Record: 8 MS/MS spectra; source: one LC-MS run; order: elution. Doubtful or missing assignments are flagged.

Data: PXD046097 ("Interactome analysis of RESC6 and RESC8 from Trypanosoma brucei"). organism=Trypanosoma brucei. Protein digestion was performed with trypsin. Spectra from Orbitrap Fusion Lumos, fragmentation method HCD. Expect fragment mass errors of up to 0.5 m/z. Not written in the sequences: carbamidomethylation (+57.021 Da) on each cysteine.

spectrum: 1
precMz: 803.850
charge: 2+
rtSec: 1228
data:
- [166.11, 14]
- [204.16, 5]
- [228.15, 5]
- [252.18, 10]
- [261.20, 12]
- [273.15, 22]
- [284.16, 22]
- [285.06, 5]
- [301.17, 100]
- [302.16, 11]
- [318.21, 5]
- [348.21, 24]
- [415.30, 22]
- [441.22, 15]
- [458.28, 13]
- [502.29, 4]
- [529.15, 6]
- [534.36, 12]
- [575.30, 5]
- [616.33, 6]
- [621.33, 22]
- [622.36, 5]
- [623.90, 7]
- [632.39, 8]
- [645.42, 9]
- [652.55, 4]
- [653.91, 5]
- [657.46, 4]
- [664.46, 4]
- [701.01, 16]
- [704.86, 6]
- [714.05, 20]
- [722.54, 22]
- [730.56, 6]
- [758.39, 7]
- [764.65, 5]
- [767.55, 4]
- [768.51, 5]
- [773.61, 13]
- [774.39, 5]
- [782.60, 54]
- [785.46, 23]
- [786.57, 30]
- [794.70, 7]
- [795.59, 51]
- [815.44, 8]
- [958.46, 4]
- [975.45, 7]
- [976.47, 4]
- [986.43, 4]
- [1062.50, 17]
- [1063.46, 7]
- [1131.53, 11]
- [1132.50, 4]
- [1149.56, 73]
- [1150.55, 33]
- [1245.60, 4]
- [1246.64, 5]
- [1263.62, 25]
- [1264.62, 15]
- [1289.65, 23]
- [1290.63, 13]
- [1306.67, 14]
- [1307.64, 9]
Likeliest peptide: YHR(+0.98)SSCGHSWSGGK
How sure: 90%
Bond coverage: 12 of 13; Precursor neutral mass: 1605.685 Da
Annotated peaks: 301.17 [b2]; 1149.56 [y11]; 1150.55 [y11+i]; 348.21 [y4]; 1289.65 [y12-NH3]; 621.33 [y6]; 284.16 [b2-NH3]; 273.15 [a2]; 722.54 [y13^2]; 1062.50 [y10]; 441.22 [b3-NH3]; 1306.67 [y12]; 458.28 [b3]; 1290.63 [y12-NH3+i]; 534.36 [y5]; 261.20 [y3]; 1131.53 [y11-H2O]; 1307.64 [y12+i]; 632.39 [b5]; 815.44 [y8]; 975.45 [y9]; 758.39 [y7]; 1063.46 [y10+i]; 575.30 [y11^2]; 622.36 [y6+i]; 653.91 [y12^2]; 204.16 [y2]; 986.43 [b8]; 976.47 [y9+i]

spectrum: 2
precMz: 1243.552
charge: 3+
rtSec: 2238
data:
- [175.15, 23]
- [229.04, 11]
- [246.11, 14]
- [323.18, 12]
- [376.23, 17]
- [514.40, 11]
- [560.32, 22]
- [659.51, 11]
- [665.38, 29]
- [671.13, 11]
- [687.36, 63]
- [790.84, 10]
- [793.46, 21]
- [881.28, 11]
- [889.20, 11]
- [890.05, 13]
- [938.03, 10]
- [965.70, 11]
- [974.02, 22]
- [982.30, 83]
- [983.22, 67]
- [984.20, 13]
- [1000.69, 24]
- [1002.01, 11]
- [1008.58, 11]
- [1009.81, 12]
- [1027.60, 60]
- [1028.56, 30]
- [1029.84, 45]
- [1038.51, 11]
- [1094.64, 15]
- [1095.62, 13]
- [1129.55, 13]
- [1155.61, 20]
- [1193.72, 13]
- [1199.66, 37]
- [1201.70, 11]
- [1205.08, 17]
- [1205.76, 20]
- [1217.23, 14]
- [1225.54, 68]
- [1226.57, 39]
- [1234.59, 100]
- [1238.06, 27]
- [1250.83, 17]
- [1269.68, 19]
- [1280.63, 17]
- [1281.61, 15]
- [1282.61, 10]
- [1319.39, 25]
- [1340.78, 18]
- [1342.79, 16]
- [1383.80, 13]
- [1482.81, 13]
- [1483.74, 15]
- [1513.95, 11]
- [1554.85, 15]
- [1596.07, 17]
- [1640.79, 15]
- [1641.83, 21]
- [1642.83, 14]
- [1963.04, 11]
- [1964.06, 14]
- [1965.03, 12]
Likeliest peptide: DPYYYNQFHNQQQQYN(+0.98)QQANQPHQSQQFR
How sure: 30%
Alternatives: DPYYYNQFHNQQQQYNQQ(+0.98)ANQPHQSQQFR 20%; DPYYYNQFHNQQQQYNQ(+0.98)QANQPHQSQQFR 15%; DPYYYNQFHNQ(+0.98)QQQYNQQANQPHQSQQFR 5%; something else 30%
Too few site-determining ions to place the modification firmly.
Precursor neutral mass: 3727.634 Da
Annotated peaks (top candidate): 1027.60 [y8]; 1028.56 [y8+i]; 665.38 [y5]; 1000.69 [b15-H2O^2]; 175.15 [y1]; 560.32 [y4-H2O]; 793.46 [y6]; 1155.61 [y9]; 1269.68 [y10]; 1340.78 [y11]; 376.23 [b3]; 1596.07 [y25^2]; 1342.79 [b21-H2O^2 or b10]; 1009.81 [b15^2 or y24^3]; 671.13 [y11^2]; 514.40 [y8^2]; 1002.01 [y16^2]; 938.03 [y15^2]

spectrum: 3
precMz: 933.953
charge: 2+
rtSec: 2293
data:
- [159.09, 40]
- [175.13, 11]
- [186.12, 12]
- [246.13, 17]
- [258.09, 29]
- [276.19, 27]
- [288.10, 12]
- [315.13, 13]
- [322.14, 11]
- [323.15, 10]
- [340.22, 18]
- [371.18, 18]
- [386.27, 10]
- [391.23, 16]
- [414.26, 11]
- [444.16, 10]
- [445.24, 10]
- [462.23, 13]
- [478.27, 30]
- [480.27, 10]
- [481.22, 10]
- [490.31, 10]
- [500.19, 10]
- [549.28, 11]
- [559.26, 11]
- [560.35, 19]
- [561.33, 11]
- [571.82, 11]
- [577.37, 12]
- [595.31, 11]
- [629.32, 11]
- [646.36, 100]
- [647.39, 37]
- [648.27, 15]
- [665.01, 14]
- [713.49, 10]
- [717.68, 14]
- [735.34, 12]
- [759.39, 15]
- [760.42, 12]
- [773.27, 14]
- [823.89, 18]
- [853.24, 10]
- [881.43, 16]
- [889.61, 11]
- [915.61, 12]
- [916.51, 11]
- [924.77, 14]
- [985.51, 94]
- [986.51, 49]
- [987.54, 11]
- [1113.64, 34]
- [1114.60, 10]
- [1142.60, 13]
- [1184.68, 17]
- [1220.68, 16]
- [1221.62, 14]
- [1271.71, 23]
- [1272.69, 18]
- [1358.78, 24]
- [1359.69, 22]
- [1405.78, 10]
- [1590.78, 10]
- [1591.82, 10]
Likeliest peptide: YGTWSSAKPELPASDEK picked at isotope +1
How sure: 99%
Bond coverage: 12 of 16; Precursor neutral mass: 1865.891 Da (M+1 peak)
Annotated peaks: 646.36 [y6]; 985.51 [y9]; 986.51 [y9+i]; 159.09 [imm(W)]; 647.39 [y6+i]; 1113.64 [y10]; 478.27 [y4]; 276.19 [y2]; 1358.78 [y13]; 1271.71 [y12]; 1359.69 [y13+i]; 1272.69 [y12+i]; 1184.68 [y11]; 1220.68 [b11]; 881.43 [b8]; 391.23 [y3]; 759.39 [y7]; 1221.62 [b11+i]; 924.77 [prec-H2O^2]; 735.34 [b7-H2O]; 577.37 [b5-H2O]; 549.28 [y5]; 595.31 [b5]; 322.14 [b3]; 629.32 [y6-NH3]; 480.27 [a4]; 1591.82 [b15+i]; 1114.60 [y10+i]; 1590.78 [b15]; 490.31 [b4-H2O]

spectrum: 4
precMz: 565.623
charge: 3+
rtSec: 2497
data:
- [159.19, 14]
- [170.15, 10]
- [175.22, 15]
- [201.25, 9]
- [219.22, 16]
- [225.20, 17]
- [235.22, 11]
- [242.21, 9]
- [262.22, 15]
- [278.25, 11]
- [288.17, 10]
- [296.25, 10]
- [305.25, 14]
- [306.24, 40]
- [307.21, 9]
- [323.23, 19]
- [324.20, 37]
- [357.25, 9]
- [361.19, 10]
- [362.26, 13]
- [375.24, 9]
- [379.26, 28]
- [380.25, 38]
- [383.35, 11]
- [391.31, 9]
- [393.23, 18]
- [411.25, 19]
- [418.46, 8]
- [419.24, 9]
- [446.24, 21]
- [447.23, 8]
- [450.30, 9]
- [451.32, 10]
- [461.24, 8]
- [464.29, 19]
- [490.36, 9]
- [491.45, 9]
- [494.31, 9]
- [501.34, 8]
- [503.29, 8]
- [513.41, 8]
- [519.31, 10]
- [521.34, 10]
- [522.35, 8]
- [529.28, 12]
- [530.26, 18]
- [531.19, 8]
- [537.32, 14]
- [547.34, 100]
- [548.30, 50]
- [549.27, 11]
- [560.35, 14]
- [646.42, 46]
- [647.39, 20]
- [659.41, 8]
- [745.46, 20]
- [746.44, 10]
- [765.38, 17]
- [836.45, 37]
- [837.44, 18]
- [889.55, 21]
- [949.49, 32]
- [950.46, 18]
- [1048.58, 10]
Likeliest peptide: HGVGPSDDALVVGVESR picked at isotope +1
How sure: 99%
Bond coverage: 9 of 16; Precursor neutral mass: 1693.847 Da (M+1 peak)
Annotated peaks: 547.34 [y5]; 646.42 [y6]; 836.45 [b9]; 949.49 [b10]; 745.46 [y7]; 647.39 [y6+i]; 323.23 [a4]; 837.44 [b9+i]; 950.46 [b10+i]; 765.38 [b8]; 175.22 [y1]; 262.22 [y2]; 529.28 [y5-H2O]; 383.35 [b8^2]; 1048.58 [b11]; 746.44 [y7+i]; 490.36 [y4]; 391.31 [y3]

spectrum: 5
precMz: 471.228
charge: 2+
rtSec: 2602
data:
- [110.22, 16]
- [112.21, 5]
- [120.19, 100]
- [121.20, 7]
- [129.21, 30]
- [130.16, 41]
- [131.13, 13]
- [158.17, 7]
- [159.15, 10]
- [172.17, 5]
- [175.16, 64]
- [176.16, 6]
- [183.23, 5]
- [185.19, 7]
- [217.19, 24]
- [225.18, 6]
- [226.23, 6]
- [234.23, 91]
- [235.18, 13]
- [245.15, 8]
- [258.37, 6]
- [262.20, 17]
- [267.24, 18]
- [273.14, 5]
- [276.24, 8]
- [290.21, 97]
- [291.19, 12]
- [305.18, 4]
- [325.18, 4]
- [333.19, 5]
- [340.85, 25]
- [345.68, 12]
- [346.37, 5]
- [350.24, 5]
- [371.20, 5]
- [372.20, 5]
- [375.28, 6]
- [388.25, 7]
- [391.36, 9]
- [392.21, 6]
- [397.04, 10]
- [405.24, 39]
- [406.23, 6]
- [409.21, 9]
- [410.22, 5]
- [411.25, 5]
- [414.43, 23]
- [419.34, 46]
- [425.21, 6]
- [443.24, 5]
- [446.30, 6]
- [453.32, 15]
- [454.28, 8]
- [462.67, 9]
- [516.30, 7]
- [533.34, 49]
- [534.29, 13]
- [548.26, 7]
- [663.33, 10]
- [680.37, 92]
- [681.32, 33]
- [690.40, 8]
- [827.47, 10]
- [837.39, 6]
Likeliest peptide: NFFKDDR
How sure: 99%
Bond coverage: 6 of 6; Precursor neutral mass: 940.441 Da
Annotated peaks: 120.19 [imm(F)]; 290.21 [y2]; 680.37 [y5]; 234.23 [a2]; 175.16 [y1]; 533.34 [y4]; 405.24 [y3]; 681.32 [y5+i]; 340.85 [y5^2]; 414.43 [y6^2]; 267.24 [y4^2]; 262.20 [b2]; 534.29 [y4+i]; 663.33 [y5-NH3]; 827.47 [y6]; 391.36 [b3-H2O]; 409.21 [b3]; 245.15 [b2-NH3]; 158.17 [y1-NH3]; 388.25 [y3-NH3]; 516.30 [y4-NH3]; 406.23 [y3+i]; 273.14 [y2-NH3]

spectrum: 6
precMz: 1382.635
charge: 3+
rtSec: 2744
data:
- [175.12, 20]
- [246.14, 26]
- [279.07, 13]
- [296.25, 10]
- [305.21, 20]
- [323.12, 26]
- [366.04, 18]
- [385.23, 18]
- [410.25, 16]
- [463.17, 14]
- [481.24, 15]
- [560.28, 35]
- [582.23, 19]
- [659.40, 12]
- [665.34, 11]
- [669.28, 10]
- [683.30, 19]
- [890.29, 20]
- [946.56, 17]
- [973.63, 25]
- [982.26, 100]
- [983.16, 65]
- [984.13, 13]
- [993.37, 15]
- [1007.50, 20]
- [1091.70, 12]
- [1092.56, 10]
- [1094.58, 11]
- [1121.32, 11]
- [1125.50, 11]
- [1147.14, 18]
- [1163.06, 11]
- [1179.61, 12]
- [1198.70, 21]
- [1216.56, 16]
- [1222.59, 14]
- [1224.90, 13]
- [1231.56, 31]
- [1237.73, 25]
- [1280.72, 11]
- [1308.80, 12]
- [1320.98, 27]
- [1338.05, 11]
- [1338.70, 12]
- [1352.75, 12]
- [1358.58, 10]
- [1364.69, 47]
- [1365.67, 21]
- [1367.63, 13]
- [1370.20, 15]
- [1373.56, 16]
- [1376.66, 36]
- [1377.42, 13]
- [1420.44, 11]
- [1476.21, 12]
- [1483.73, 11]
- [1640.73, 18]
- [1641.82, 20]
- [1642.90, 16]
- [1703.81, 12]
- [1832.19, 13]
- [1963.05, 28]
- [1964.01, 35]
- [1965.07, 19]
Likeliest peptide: unknown
Precursor neutral mass: 4144.883 Da

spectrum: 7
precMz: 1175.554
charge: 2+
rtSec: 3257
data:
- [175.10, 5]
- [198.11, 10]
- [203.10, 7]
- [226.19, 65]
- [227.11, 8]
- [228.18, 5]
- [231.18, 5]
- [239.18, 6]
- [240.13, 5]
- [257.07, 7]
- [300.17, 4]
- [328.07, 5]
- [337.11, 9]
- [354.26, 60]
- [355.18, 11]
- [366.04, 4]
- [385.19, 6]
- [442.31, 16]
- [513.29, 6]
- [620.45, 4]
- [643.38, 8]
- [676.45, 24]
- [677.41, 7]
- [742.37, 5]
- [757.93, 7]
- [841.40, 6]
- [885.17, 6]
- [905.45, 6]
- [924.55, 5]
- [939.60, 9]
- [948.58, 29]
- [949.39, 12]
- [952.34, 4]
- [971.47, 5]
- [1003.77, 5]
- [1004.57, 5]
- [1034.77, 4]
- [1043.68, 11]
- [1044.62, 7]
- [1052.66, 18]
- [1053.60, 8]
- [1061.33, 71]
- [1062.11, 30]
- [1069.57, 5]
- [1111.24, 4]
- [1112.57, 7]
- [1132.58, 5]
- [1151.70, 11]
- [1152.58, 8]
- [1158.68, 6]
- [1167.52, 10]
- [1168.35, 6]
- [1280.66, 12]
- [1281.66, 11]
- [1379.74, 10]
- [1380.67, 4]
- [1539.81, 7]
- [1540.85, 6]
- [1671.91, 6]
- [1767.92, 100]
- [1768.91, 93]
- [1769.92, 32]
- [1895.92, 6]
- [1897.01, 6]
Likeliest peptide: M(+15.99)VPQ(-17.03)KPMCVEVFNDYAPLGR
How sure: 65%
Alternatives: MVP(+15.99)Q(-17.03)KPMCVEVFNDYAPLGR 5%; something else 30%
Too few site-determining ions to place the modification firmly.
Precursor neutral mass: 2349.093 Da
Annotated peaks (top candidate): 1767.92 [y15]; 1768.91 [y15+i]; 948.58 [y16^2]; 676.45 [y6]; 1052.66 [y9 or y18^2]; 442.31 [y4]; 1280.66 [y11]; 1043.68 [y18-H2O^2]; 1151.70 [y10]; 1379.74 [y12]; 1167.52 [prec-NH3^2]; 939.60 [y16-H2O^2]; 1152.58 [y10+i]; 1539.81 [y13]; 677.41 [y6+i]; 1897.01 [y16+i]; 513.29 [y5]; 1895.92 [y16]; 905.45 [y8]; 1540.85 [y13+i]; 175.10 [y1]; 971.47 [b8]; 1380.67 [y12+i]

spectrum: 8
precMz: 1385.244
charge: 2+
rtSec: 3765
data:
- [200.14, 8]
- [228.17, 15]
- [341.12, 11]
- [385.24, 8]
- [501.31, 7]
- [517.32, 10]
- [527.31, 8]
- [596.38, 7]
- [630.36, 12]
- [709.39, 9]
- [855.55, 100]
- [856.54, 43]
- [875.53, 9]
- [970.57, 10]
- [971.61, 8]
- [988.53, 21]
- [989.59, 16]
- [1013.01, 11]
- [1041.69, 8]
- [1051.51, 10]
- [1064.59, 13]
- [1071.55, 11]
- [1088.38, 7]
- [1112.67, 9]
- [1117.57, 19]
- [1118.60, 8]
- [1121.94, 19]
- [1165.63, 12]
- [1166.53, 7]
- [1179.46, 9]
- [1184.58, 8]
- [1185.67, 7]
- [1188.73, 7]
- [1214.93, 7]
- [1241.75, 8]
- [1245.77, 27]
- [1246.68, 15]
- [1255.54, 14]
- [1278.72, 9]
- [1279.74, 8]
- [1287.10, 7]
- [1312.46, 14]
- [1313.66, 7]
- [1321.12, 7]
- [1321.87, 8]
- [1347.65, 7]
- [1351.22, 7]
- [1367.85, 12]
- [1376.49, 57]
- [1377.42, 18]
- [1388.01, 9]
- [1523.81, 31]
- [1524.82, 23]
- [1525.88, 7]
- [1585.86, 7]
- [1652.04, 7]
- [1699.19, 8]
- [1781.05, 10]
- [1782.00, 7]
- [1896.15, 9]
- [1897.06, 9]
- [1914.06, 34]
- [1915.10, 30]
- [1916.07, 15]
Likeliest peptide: NLIADFAKDEKPLELTDPQLQELK picked at isotope +1
How sure: 99%
Bond coverage: 14 of 23; Precursor neutral mass: 2768.473 Da (M+1 peak)
Annotated peaks: 855.55 [y7]; 856.54 [y7+i]; 1914.06 [b17]; 1523.81 [y13]; 1915.10 [b17+i]; 1245.77 [b11]; 1524.82 [y13+i]; 988.53 [b9]; 1117.57 [b10]; 1121.94 [y19^2]; 989.59 [b9+i]; 1246.68 [b11+i]; 228.17 [b2]; 630.36 [y5]; 1071.55 [y9]; 341.12 [b3]; 1013.01 [y17^2]; 1781.05 [y15]; 517.32 [y4]; 970.57 [y8 or b9-H2O]; 1112.67 [y19-H2O^2]; 1897.06 [y16+i]; 1179.46 [y20^2]; 1896.15 [y16]; 1118.60 [b10+i]; 200.14 [a2]; 1184.58 [y10]; 527.31 [b5]; 1214.93 [y21^2]; 1185.67 [y10+i]; 1652.04 [y14]